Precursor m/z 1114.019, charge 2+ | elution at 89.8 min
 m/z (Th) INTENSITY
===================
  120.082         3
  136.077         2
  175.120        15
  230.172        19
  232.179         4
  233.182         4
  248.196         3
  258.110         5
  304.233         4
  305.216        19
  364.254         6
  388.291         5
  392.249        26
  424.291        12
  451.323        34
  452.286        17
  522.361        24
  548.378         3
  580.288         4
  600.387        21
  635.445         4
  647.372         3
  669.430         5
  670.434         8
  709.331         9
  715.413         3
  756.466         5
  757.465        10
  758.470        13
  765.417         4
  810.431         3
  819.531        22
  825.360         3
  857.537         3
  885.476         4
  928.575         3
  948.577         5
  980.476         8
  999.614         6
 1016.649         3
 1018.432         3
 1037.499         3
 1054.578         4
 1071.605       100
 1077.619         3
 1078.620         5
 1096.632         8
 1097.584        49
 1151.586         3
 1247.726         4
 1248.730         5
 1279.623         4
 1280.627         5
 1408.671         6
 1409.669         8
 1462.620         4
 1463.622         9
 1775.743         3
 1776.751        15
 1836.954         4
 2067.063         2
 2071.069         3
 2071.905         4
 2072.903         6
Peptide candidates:
#1 [+304.2071]-FPTDYASTSEDEFGSNR - 90%
PTMs: a TMTpro tag on the N-terminus | Monoisotopic mass: 2226.0038 Da | Matched intensity: 15% | Cleavages seen: 5 of 16 | From protein: Centrosomal protein of 170 kDa (Cep170, Q6A065) | Residues: 1223-1239 | Organism: Mus musculus | Order taken from the database: P2-D4, Y5-D11, F13-N16
Fragment assignments:
175.120: y1
580.288: y5
709.331: y6
1462.620: y13
1775.743: y16
452.286: b1
765.417: b4
424.291: a1
120.082: imm F
136.077: imm Y
305.216: tag ion

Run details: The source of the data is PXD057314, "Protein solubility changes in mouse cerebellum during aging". Origin (species): Mus musculus. Digested with trypsin. Fragmentation: HCD; instrument: Orbitrap Exploris 480.